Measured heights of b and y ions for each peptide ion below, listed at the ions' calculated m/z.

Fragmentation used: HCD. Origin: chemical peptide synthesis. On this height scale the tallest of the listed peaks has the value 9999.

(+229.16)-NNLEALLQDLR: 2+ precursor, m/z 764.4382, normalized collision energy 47
* <mz>175.119</mz><i>5097</i> [y(1)]
* <mz>288.203</mz><i>9999</i> [y(2)]
* <mz>344.213</mz><i>2199</i> [b(1)]
* <mz>403.230</mz><i>400</i> [y(3)]
* <mz>458.256</mz><i>3200</i> [b(2)]
* <mz>531.289</mz><i>200</i> [y(4)]
* <mz>571.340</mz><i>1500</i> [b(3)]
* <mz>644.373</mz><i>200</i> [y(5)]
* <mz>700.383</mz><i>3798</i> [b(4)]
* <mz>757.457</mz><i>200</i> [y(6)]
* <mz>771.420</mz><i>2700</i> [b(5)]
* <mz>828.494</mz><i>600</i> [y(7)]
* <mz>884.504</mz><i>700</i> [b(6)]
* <mz>957.536</mz><i>100</i> [y(8)]
* <mz>997.588</mz><i>100</i> [b(7)]

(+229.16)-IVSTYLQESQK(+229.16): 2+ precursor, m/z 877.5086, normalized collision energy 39
* <mz>343.254</mz><i>9999</i> [b(1)]
* <mz>376.276</mz><i>5297</i> [y(1)]
* <mz>442.323</mz><i>5600</i> [b(2)]
* <mz>504.334</mz><i>2099</i> [y(2)]
* <mz>529.355</mz><i>3100</i> [b(3)]
* <mz>591.366</mz><i>4799</i> [y(3)]
* <mz>630.402</mz><i>4099</i> [b(4)]
* <mz>720.409</mz><i>1500</i> [y(4)]
* <mz>793.466</mz><i>3701</i> [b(5)]
* <mz>848.468</mz><i>2500</i> [y(5)]
* <mz>906.550</mz><i>1800</i> [b(6)]
* <mz>961.552</mz><i>3000</i> [y(6)]
* <mz>1124.615</mz><i>2099</i> [y(7)]
* <mz>1163.651</mz><i>1800</i> [b(8)]
* <mz>1225.663</mz><i>1700</i> [y(8)]
* <mz>1312.695</mz><i>3000</i> [y(9)]
* <mz>1411.763</mz><i>2600</i> [y(10)]

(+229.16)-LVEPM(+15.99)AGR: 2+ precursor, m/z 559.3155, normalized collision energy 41
* <mz>175.119</mz><i>3401</i> [y(1)]
* <mz>232.140</mz><i>800</i> [y(2)]
* <mz>303.178</mz><i>1500</i> [y(3)]
* <mz>343.254</mz><i>4699</i> [b(1)]
* <mz>442.323</mz><i>4199</i> [b(2)]
* <mz>547.266</mz><i>700</i> [y(5)]
* <mz>571.365</mz><i>9999</i> [b(3)]
* <mz>668.418</mz><i>900</i> [b(4)]
* <mz>676.308</mz><i>100</i> [y(6)]
* <mz>775.377</mz><i>200</i> [y(7)]
* <mz>815.453</mz><i>200</i> [b(5)]

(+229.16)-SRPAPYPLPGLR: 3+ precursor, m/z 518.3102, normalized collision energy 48
* <mz>175.119</mz><i>9999</i> [y(1)]
* <mz>221.642</mz><i>449</i> [y(4)++]
* <mz>237.155</mz><i>1686</i> [b(2)++]
* <mz>285.682</mz><i>562</i> [b(3)++]
* <mz>288.203</mz><i>449</i> [y(2)]
* <mz>317.202</mz><i>1349</i> [b(1)]
* <mz>321.200</mz><i>2922</i> [b(4)++]
* <mz>369.727</mz><i>3034</i> [b(5)++]
* <mz>442.277</mz><i>8651</i> [y(4)]
* <mz>451.258</mz><i>6518</i> [b(6)++]
* <mz>473.303</mz><i>1011</i> [b(2)]
* <mz>499.785</mz><i>4831</i> [b(7)++]
* <mz>555.361</mz><i>1461</i> [y(5)]
* <mz>556.327</mz><i>1798</i> [b(8)++]
* <mz>570.356</mz><i>449</i> [b(3)]
* <mz>604.853</mz><i>337</i> [b(9)++]
* <mz>633.364</mz><i>787</i> [b(10)++]
* <mz>641.393</mz><i>1011</i> [b(4)]
* <mz>652.414</mz><i>6518</i> [y(6)]
* <mz>738.446</mz><i>337</i> [b(5)]
* <mz>815.477</mz><i>1349</i> [y(7)]
* <mz>901.509</mz><i>1461</i> [b(6)]
* <mz>912.530</mz><i>1573</i> [y(8)]
* <mz>983.567</mz><i>337</i> [y(9)]
* <mz>1080.620</mz><i>787</i> [y(10)]

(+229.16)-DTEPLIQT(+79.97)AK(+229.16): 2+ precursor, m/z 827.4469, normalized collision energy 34
* <mz>345.197</mz><i>5000</i> [b(1)]
* <mz>376.276</mz><i>5898</i> [y(1)]
* <mz>446.245</mz><i>2500</i> [b(2)]
* <mz>447.313</mz><i>6298</i> [y(2)]
* <mz>575.287</mz><i>9999</i> [b(3)]
* <mz>628.327</mz><i>200</i> [y(3)]
* <mz>672.340</mz><i>1600</i> [b(4)]
* <mz>785.424</mz><i>5000</i> [b(5)]
* <mz>898.508</mz><i>3798</i> [b(6)]
* <mz>1026.567</mz><i>1300</i> [b(7)]
* <mz>1079.606</mz><i>2199</i> [y(7)]

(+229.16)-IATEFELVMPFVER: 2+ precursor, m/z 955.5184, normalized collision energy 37
* <mz>175.119</mz><i>6801</i> [y(1)]
* <mz>304.162</mz><i>600</i> [y(2)]
* <mz>343.254</mz><i>9999</i> [b(1)]
* <mz>403.230</mz><i>500</i> [y(3)]
* <mz>414.291</mz><i>6401</i> [b(2)]
* <mz>515.339</mz><i>3200</i> [b(3)]
* <mz>644.382</mz><i>5297</i> [b(4)]
* <mz>647.351</mz><i>3999</i> [y(5)]
* <mz>778.392</mz><i>2800</i> [y(6)]
* <mz>791.450</mz><i>2099</i> [b(5)]
* <mz>877.460</mz><i>1899</i> [y(7)]
* <mz>920.493</mz><i>6000</i> [b(6)]
* <mz>990.544</mz><i>3100</i> [y(8)]
* <mz>1033.577</mz><i>4699</i> [b(7)]
* <mz>1119.587</mz><i>1400</i> [y(9)]
* <mz>1132.645</mz><i>4399</i> [b(8)]
* <mz>1263.686</mz><i>1700</i> [b(9)]
* <mz>1266.655</mz><i>2099</i> [y(10)]
* <mz>1395.698</mz><i>1400</i> [y(11)]
* <mz>1496.745</mz><i>1200</i> [y(12)]
* <mz>1567.782</mz><i>1899</i> [y(13)]

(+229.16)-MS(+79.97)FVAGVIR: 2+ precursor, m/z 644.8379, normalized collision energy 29
* <mz>175.119</mz><i>7299</i> [y(1)]
* <mz>288.203</mz><i>1400</i> [y(2)]
* <mz>361.211</mz><i>3899</i> [b(1)]
* <mz>444.293</mz><i>2500</i> [y(4)]
* <mz>515.330</mz><i>4199</i> [y(5)]
* <mz>528.209</mz><i>3300</i> [b(2)]
* <mz>614.398</mz><i>1700</i> [y(6)]
* <mz>761.467</mz><i>9999</i> [y(7)]
* <mz>774.346</mz><i>2600</i> [b(4)]
* <mz>845.383</mz><i>1600</i> [b(5)]
* <mz>902.404</mz><i>1300</i> [b(6)]
* <mz>928.465</mz><i>900</i> [y(8)]
* <mz>1001.473</mz><i>2800</i> [b(7)]
* <mz>1114.557</mz><i>1999</i> [b(8)]

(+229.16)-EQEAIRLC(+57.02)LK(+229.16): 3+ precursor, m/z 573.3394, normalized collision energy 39
* <mz>245.184</mz><i>200</i> [y(2)++]
* <mz>325.199</mz><i>1200</i> [y(3)++]
* <mz>359.213</mz><i>5000</i> [b(1)]
* <mz>376.276</mz><i>8798</i> [y(1)]
* <mz>381.741</mz><i>500</i> [y(4)++]
* <mz>459.791</mz><i>600</i> [y(5)++]
* <mz>478.772</mz><i>3999</i> [b(6)++]
* <mz>487.271</mz><i>3100</i> [b(2)]
* <mz>489.360</mz><i>7001</i> [y(2)]
* <mz>516.333</mz><i>1000</i> [y(6)++]
* <mz>535.314</mz><i>400</i> [b(7)++]
* <mz>551.852</mz><i>7997</i> [y(7)++]
* <mz>615.329</mz><i>1999</i> [b(8)++]
* <mz>616.314</mz><i>8197</i> [b(3)]
* <mz>649.390</mz><i>7997</i> [y(3)]
* <mz>671.871</mz><i>1600</i> [b(9)++]
* <mz>680.403</mz><i>6601</i> [y(9)++]
* <mz>687.351</mz><i>9999</i> [b(4)]
* <mz>762.474</mz><i>5898</i> [y(4)]
* <mz>800.435</mz><i>2800</i> [b(5)]
* <mz>1342.735</mz><i>200</i> [b(9)]

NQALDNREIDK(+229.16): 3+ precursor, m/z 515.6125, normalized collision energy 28
* <mz>243.109</mz><i>2099</i> [b(2)]
* <mz>314.146</mz><i>800</i> [b(3)]
* <mz>376.276</mz><i>600</i> [y(1)]
* <mz>445.269</mz><i>100</i> [y(5)++]
* <mz>491.303</mz><i>1000</i> [y(2)]
* <mz>502.290</mz><i>2500</i> [y(6)++]
* <mz>559.804</mz><i>2600</i> [y(7)++]
* <mz>604.387</mz><i>200</i> [y(3)]
* <mz>616.346</mz><i>4599</i> [y(8)++]
* <mz>651.864</mz><i>9999</i> [y(9)++]
* <mz>715.894</mz><i>200</i> [y(10)++]

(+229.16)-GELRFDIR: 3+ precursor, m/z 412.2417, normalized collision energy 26
* <mz>175.119</mz><i>700</i> [y(1)]
* <mz>287.192</mz><i>100</i> [b(1)]
* <mz>288.203</mz><i>7001</i> [y(2)]
* <mz>343.213</mz><i>500</i> [b(4)++]
* <mz>403.230</mz><i>200</i> [y(3)]
* <mz>410.245</mz><i>2300</i> [y(6)++]
* <mz>416.234</mz><i>2500</i> [b(2)]
* <mz>474.261</mz><i>9999</i> [b(6)++]
* <mz>474.767</mz><i>7402</i> [y(7)++]
* <mz>529.318</mz><i>200</i> [b(3)]
* <mz>530.803</mz><i>300</i> [b(7)++]
* <mz>550.298</mz><i>400</i> [y(4)]

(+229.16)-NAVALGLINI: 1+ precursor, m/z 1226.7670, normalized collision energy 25
* <mz>344.213</mz><i>600</i> [b(1)]
* <mz>359.229</mz><i>100</i> [y(3)]
* <mz>415.250</mz><i>1200</i> [b(2)]
* <mz>514.319</mz><i>4699</i> [b(3)]
* <mz>585.356</mz><i>5097</i> [b(4)]
* <mz>642.419</mz><i>300</i> [y(6)]
* <mz>698.440</mz><i>7499</i> [b(5)]
* <mz>713.456</mz><i>400</i> [y(7)]
* <mz>755.461</mz><i>3701</i> [b(6)]
* <mz>812.524</mz><i>100</i> [y(8)]
* <mz>868.545</mz><i>8998</i> [b(7)]
* <mz>883.561</mz><i>100</i> [y(9)]
* <mz>981.629</mz><i>9999</i> [b(8)]
* <mz>1095.672</mz><i>3200</i> [b(9)]

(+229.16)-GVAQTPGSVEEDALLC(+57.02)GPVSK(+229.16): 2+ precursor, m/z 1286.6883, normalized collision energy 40
* <mz>287.192</mz><i>3701</i> [b(1)]
* <mz>376.276</mz><i>4599</i> [y(1)]
* <mz>386.260</mz><i>5400</i> [b(2)]
* <mz>457.297</mz><i>5698</i> [b(3)]
* <mz>463.308</mz><i>4899</i> [y(2)]
* <mz>585.356</mz><i>9999</i> [b(4)]
* <mz>659.429</mz><i>3701</i> [y(4)]
* <mz>686.403</mz><i>6098</i> [b(5)]
* <mz>716.450</mz><i>5000</i> [y(5)]
* <mz>840.478</mz><i>600</i> [b(7)]
* <mz>876.481</mz><i>3701</i> [y(6)]
* <mz>927.510</mz><i>1600</i> [b(8)]
* <mz>989.565</mz><i>2800</i> [y(7)]
* <mz>1026.578</mz><i>600</i> [b(9)]
* <mz>1102.649</mz><i>1200</i> [y(8)]
* <mz>1155.621</mz><i>500</i> [b(10)]
* <mz>1173.686</mz><i>1600</i> [y(9)]
* <mz>1288.713</mz><i>500</i> [y(10)]
* <mz>1399.690</mz><i>1700</i> [b(12)]
* <mz>1417.756</mz><i>500</i> [y(11)]
* <mz>1546.798</mz><i>400</i> [y(12)]
* <mz>1886.973</mz><i>400</i> [y(16)]

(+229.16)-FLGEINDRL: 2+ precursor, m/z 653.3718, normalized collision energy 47
* <mz>132.102</mz><i>400</i> [y(1)]
* <mz>288.203</mz><i>9999</i> [y(2)]
* <mz>377.239</mz><i>9599</i> [b(1)]
* <mz>403.230</mz><i>900</i> [y(3)]
* <mz>490.323</mz><i>3798</i> [b(2)]
* <mz>517.273</mz><i>3100</i> [y(4)]
* <mz>547.344</mz><i>5600</i> [b(3)]
* <mz>630.357</mz><i>1400</i> [y(5)]
* <mz>676.387</mz><i>9198</i> [b(4)]
* <mz>789.471</mz><i>800</i> [b(5)]
* <mz>816.421</mz><i>2199</i> [y(7)]
* <mz>903.514</mz><i>300</i> [b(6)]
* <mz>929.505</mz><i>800</i> [y(8)]
* <mz>1018.541</mz><i>900</i> [b(7)]

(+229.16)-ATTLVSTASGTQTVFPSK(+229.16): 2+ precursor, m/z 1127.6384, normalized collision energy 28
* <mz>301.207</mz><i>500</i> [b(1)]
* <mz>376.276</mz><i>1000</i> [y(1)]
* <mz>402.255</mz><i>600</i> [b(2)]
* <mz>463.308</mz><i>200</i> [y(2)]
* <mz>503.303</mz><i>1000</i> [b(3)]
* <mz>560.361</mz><i>9999</i> [y(3)]
* <mz>616.387</mz><i>2199</i> [b(4)]
* <mz>707.429</mz><i>6298</i> [y(4)]
* <mz>715.455</mz><i>4199</i> [b(5)]
* <mz>802.487</mz><i>1600</i> [b(6)]
* <mz>806.497</mz><i>700</i> [y(5)]
* <mz>903.535</mz><i>1100</i> [b(7)]
* <mz>907.545</mz><i>1300</i> [y(6)]
* <mz>974.572</mz><i>1700</i> [b(8)]
* <mz>1035.604</mz><i>700</i> [y(7)]
* <mz>1061.604</mz><i>1100</i> [b(9)]
* <mz>1118.625</mz><i>4599</i> [b(10)]
* <mz>1136.651</mz><i>500</i> [y(8)]
* <mz>1193.673</mz><i>1200</i> [y(9)]
* <mz>1219.673</mz><i>700</i> [b(11)]
* <mz>1280.705</mz><i>1600</i> [y(10)]
* <mz>1347.732</mz><i>600</i> [b(12)]
* <mz>1351.742</mz><i>1100</i> [y(11)]
* <mz>1448.779</mz><i>700</i> [b(13)]
* <mz>1452.790</mz><i>500</i> [y(12)]
* <mz>1539.822</mz><i>1800</i> [y(13)]
* <mz>1547.848</mz><i>1600</i> [b(14)]
* <mz>1638.890</mz><i>600</i> [y(14)]
* <mz>1694.916</mz><i>1600</i> [b(15)]
* <mz>1954.069</mz><i>200</i> [y(17)]